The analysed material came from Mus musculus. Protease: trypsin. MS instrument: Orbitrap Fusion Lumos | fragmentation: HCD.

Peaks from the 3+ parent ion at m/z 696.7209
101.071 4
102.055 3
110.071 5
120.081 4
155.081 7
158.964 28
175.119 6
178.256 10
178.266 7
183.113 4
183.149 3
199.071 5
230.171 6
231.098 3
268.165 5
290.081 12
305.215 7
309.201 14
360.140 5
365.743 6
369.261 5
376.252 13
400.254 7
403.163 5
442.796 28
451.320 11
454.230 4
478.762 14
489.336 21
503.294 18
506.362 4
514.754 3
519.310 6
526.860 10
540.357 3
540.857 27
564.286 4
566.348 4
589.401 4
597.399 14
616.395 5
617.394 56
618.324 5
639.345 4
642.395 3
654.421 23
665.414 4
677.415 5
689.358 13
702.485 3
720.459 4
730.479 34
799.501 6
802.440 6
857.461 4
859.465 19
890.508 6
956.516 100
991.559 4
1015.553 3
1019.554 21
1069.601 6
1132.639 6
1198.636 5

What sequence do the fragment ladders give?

The 3+ precursor ion, m/z 696.7209, has neutral mass 2087.141 Da.

y series, read from the C-terminus, beginning at water plus a proton (19.018):
y1 175.119: +156.101 = R
y 503.294: +328.175 = a stretch of undetermined residues
y 618.324: +115.030 = D
y 689.358: +71.034 = A
y 802.440: +113.082 = L/I
y 859.465: +57.025 = G
y 956.516: +97.051 = P
y 1069.601: +113.085 = L/I
y 1198.636: +129.035 = E
From the last y ion up to MH+: 889.51 = a stretch of undetermined residues

b series, reading in from the N-terminus, initial value a proton (1.007):
b1 376.252: +375.245 = A with the terminal +304.21
b2 489.336: +113.084 = L/I
b3 617.394: +128.058 = Q
b4 730.479: +113.085 = L/I
b5 890.508: +160.029 = C(+57.02)
b6 1019.554: +129.046 = E
b7 1132.639: +113.085 = L/I

The steps fix [+304.2071]-ALQLC[+57.0215]ELPGLAD[gap 328.175]R, where a mass stands for residues that they leave open. L is written for L/I.

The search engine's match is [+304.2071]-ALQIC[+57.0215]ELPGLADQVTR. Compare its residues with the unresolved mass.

328.175 = QVT (calculated 328.175)
Calculated mass 2087.137 Da; observed 2087.141 Da.

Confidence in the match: 0.99
Annotation:
101.071  imm Q
102.055  imm E
155.081  internal-PG
175.119  y1
268.165  internal-LPG
290.081  internal-C[+57.0215]E
305.215  tag ion
376.252  b1
403.163  internal-IC[+57.0215]E
454.230  internal-PGLAD
478.762  y9++
489.336  b2
503.294  y4
589.401  a3
617.394  b3
618.324  y5
689.358  y6
702.485  a4
730.479  b4
802.440  y7
859.465  y8
890.508  b5
956.516  y9
991.559  a6
1019.554  b6
1069.601  y10
1132.639  b7
1198.636  y11